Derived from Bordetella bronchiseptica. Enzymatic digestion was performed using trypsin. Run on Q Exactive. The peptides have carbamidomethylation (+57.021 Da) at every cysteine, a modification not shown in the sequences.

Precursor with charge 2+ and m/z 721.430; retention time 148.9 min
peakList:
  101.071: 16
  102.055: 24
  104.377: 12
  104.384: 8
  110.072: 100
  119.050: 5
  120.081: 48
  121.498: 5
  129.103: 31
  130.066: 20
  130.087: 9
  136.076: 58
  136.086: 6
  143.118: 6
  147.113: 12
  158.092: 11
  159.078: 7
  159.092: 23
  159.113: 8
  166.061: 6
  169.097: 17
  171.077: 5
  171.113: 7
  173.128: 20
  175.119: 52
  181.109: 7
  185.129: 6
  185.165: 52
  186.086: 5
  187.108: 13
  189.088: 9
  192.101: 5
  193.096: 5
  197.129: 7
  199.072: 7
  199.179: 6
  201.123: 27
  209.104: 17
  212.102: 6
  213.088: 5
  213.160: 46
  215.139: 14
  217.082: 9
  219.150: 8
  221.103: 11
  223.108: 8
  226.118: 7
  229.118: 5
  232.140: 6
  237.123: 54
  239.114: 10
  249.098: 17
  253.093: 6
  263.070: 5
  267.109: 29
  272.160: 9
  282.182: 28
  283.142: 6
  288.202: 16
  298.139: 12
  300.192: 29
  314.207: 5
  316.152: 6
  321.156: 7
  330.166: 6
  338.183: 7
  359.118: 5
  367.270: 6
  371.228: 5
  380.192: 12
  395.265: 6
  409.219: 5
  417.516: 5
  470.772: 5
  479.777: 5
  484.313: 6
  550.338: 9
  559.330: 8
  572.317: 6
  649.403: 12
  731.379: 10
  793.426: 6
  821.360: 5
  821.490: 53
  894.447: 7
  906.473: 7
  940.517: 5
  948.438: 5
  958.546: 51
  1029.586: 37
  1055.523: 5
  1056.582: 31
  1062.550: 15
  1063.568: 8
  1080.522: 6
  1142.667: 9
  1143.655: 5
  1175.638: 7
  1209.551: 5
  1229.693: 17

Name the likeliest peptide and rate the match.
VLSLAHTAVLVYR, probability 99%

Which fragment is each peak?
110.072 immonium H | 136.076 immonium Y | 821.490 y7 | 185.165 a2 | 175.119 y1 | 958.546 y8 | 213.160 b2 | 1029.586 y9 | 300.192 b3 | 282.182 b3-H2O | 201.123 internal LS | 173.128 internal LS-CO | 1229.693 y11 | 209.104 internal AH | 649.403 y5 | 158.092 y1-NH3 | 221.103 internal HT-H2O | 239.114 internal HT | 550.338 y4 | 272.160 internal SLA | 1142.667 y10 | 338.183 y2 | 321.156 y2-NH3 | 181.109 internal AH-CO | 171.113 internal AV | 185.129 internal LA | 143.118 internal AV-CO | 395.265 b4-H2O | 484.313 b5 | 409.219 internal SLAH | 479.777 y8^2 | 470.772 y8-H2O^2 | 314.207 internal LSL

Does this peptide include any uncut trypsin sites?
No missed sites.